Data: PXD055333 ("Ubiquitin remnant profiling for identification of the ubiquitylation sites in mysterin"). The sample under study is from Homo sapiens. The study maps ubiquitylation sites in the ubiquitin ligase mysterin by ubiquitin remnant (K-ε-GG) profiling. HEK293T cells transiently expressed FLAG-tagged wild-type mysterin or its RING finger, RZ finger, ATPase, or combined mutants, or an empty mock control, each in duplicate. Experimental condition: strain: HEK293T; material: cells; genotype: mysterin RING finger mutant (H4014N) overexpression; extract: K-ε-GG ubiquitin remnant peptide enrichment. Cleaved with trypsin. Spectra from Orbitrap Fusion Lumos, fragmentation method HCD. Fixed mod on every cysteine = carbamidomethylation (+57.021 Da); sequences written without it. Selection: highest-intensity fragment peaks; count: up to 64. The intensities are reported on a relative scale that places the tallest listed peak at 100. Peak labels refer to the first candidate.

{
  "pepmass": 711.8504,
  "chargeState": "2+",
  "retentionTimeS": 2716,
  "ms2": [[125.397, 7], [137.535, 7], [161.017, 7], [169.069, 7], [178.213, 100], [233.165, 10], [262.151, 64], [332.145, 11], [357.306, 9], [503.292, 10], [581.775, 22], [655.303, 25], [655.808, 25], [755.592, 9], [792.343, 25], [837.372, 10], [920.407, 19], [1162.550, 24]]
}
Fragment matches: 262.151 y2 | 792.343 y6 | 920.407 y7 | 1162.550 y8 | 581.775 y8++ | 655.303 y9++ | 503.292 b3 | 233.165 a2 | 655.808 y9++ M+1
Best hit: IFK(gg)QHFMDSR
ID confidence: 0.99
Modified residues: a diglycine remnant of ubiquitin on K3
Elemental formula: C63H95N19O17S
Precursor error: -0.8 ppm
Intensity explained: 57%
Bonds covered: 5 of 9
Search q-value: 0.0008
Order taken from the database: H5-D8, S9-R10